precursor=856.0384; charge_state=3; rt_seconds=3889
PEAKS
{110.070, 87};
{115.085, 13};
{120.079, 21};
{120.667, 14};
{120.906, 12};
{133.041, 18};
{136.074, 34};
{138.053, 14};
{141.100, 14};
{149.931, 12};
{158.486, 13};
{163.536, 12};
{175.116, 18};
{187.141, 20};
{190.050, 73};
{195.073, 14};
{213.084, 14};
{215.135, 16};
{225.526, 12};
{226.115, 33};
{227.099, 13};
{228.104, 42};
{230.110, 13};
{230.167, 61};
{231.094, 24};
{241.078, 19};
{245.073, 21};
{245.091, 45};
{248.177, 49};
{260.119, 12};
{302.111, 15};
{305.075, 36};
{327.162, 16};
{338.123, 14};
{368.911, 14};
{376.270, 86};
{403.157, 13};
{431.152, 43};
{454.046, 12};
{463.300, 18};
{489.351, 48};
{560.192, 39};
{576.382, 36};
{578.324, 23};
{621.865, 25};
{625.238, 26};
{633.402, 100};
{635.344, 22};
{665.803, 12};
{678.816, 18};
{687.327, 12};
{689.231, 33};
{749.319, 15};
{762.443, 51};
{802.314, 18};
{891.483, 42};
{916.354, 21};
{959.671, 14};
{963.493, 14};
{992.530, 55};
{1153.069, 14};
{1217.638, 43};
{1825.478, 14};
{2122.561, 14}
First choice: [Acetyl]-M[Oxidation]DEPM[Oxidation]GEEEINPQTEEGSIK[TMT6plex] (prob. 99%)
PTMs: acetylation on the N-terminus, oxidation on M1, oxidation on M5 and a TMT 6/10/11-plex tag on K20; Molecular formula: C102[13C]4H169N24[15N]O44S2; Theoretical neutral mass: 2565.1301 Da; Error: -14.3 ppm; Share of listed intensity explained: 46%; Backbone bonds with an ion: 10 of 19; Taxon: Mus musculus; Observed mass: 2565.093 Da
Labelled peaks: b1 (190.05), intact tag (230.17), b2-CH4SO (241.08), PM[Oxidation]G internal (302.11), b2 (305.08), PQT internal (327.16), y1 (376.27), EPM[Oxidation]G internal (431.15), y2 (489.35), PM[Oxidation]GEE internal (560.19), y3 (576.38), y4 (633.40), PM[Oxidation]GEEE internal (689.23), y5 (762.44), y6 (891.48), y7 (992.53), y9 (1217.64)

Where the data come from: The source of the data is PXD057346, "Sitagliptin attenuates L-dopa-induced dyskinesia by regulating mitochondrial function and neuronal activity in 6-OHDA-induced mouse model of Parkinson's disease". Species: Mus musculus. The sample: run type: fraction series; material: striatum; mixed conditions: vehicle + L-dopa and sitagliptin + L-dopa; fraction: fraction 03. The digest was prepared with trypsin. Instrument: Orbitrap Exploris 240 (fragmentation by HCD).